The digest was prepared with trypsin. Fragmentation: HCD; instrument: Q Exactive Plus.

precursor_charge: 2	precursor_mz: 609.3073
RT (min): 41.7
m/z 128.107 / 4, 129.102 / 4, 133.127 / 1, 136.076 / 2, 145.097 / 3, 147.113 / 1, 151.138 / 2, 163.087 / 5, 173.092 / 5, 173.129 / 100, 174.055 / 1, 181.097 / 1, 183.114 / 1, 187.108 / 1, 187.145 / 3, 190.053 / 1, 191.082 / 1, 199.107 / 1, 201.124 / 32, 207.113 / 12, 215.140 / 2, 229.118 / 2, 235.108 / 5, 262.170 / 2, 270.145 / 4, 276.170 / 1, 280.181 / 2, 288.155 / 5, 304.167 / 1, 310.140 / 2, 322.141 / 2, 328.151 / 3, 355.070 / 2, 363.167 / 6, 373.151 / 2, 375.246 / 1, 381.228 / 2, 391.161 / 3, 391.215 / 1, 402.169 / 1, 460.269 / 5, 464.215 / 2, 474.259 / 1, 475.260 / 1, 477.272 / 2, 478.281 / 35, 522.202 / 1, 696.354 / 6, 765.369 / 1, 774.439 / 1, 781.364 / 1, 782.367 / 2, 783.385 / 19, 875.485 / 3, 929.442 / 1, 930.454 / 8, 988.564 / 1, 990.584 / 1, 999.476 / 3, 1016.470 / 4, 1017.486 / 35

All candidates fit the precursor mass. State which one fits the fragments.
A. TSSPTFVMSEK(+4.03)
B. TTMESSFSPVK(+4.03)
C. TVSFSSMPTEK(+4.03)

Candidate C, TVSFSSMPTEK(+4.03).

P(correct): 99%
What each peak is:
a2+ 173.129
y4+ 478.281
y9+ 1017.486
b2+ 201.124
y7+ 783.385
int SF-CO 207.113
y8+ 930.454
y6+ 696.354
int SF 235.108
b3+ 288.155
y4-H2O+ 460.269
b3-H2O+ 270.145
y9-H2O+ 999.476
int PTE 328.151
y2+ 280.181
int PTE-H2O 310.140
y1+ 151.138
y3+ 381.228
int SFS 322.141
y2-H2O+ 262.170
y1-H2O+ 133.127
int PT 199.107
int VS 187.108
y7-H2O+ 765.369
b2-H2O+ 183.114
int PT-H2O 181.097